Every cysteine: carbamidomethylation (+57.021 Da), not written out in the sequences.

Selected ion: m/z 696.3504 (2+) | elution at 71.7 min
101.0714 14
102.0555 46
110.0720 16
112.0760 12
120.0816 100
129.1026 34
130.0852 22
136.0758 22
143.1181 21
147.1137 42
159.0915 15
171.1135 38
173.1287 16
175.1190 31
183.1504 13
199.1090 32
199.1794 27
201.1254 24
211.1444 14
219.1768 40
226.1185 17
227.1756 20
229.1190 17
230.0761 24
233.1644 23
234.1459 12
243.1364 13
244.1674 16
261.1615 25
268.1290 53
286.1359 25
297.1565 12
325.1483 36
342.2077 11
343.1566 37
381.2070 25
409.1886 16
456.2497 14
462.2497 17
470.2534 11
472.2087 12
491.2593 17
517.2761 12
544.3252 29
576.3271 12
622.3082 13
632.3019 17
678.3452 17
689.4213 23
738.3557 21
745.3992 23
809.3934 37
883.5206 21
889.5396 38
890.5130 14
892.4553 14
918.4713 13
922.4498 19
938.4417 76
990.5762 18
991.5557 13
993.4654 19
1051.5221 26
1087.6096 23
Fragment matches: [(147.1137, "y1 +K"), (491.2593, "y4 +CLA"), (622.3082, "y5 +M"), (993.4654, "y8 +ANW"), (199.1090, "b2 +[+27.9949]-GI"), (286.1359, "b3 +S"), (470.2534, "b5 +LA"), (129.1026, "y1-18"), (130.0852, "y1-17"), (201.1254, "y2-17"), (268.1290, "b3-18"), (381.2070, "b4-18"), (171.1135, "a2"), (159.0915, "imm. W")]
Ranked matches:
#1 [+27.9949]-GISLANWMCLAK (confidence 0.85)
Mods: formylation on the N-terminus
Calculated mass: 1390.6737 Da
Precursor mass error: +9.0 ppm
Explained intensity: 24%
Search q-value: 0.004
Protein match: Lysozyme C (LYZ, P61626)
Measured neutral mass: 1390.686 Da

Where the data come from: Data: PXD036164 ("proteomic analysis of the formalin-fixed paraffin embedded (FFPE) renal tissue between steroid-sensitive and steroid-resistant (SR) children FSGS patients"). The sample was taken from Homo sapiens. Sample details: material: kidney biopsy, formalin-fixed paraffin-embedded; clinical group: focal segmental glomerulosclerosis (children). Proteins were proteolysed with trypsin. Fragmentation was carried out by HCD, with Q Exactive HF as the instrument.